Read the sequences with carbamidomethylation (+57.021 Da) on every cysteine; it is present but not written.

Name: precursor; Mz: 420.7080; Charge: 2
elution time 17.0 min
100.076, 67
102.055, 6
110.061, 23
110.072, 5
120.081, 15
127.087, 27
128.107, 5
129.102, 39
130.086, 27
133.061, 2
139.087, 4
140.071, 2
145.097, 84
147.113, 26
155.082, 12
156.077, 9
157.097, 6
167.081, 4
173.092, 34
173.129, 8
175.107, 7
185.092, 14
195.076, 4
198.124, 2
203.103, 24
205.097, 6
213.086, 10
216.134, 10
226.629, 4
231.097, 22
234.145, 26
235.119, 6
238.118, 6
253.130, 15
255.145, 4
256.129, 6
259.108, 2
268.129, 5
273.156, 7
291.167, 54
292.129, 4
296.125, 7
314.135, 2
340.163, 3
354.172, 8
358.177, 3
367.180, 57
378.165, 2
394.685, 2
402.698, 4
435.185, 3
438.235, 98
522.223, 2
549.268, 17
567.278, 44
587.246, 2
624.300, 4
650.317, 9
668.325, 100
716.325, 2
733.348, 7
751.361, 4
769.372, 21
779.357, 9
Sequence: ATTEFGSK
Reliability: confident
Mods: none
Backbone bonds with an ion: 7 of 7
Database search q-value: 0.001
Stretches of unproven order: none
Interpreted peaks:
102.055,immonium E
120.081,immonium F
129.102,y1-H2O
130.086,y1-NH3
145.097,a2
147.113,y1
155.082,b2-H2O
173.092,b2
175.107,int(TT-CO)
185.092,int(TT-H2O)
203.103,int(TT)
205.097,int(FG)
213.086,int(TE-H2O)
216.134,y2-H2O
231.097,int(TE)
234.145,y2
256.129,b3-H2O
273.156,y3-H2O
291.167,y3
292.129,int(FGS)
378.165,int(TEF)
435.185,int(TEFG)
438.235,y4
549.268,y5-H2O
567.278,y5
650.317,y6-H2O
668.325,y6
751.361,y7-H2O
769.372,y7

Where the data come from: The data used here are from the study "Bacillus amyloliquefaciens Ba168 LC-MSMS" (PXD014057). The sample comes from Bacillus amyloliquefaciens. Shotgun proteomic profiling of the secreted proteins of the biocontrol strain Bacillus amyloliquefaciens Ba168 to identify antimicrobial proteins active against apple blue mold (Penicillium expansum). A single culture supernatant protein sample was analysed; no comparative groups. Recorded for this sample: strain: Ba168 (CGMCC 6462); material: culture supernatant proteins; medium: inorganic nitrogen medium (glucose, ammonium sulfate); time: 72 h; extract: ammonium sulfate precipitate, tryptic digest. The digestion used trypsin. The data come from Q Exactive.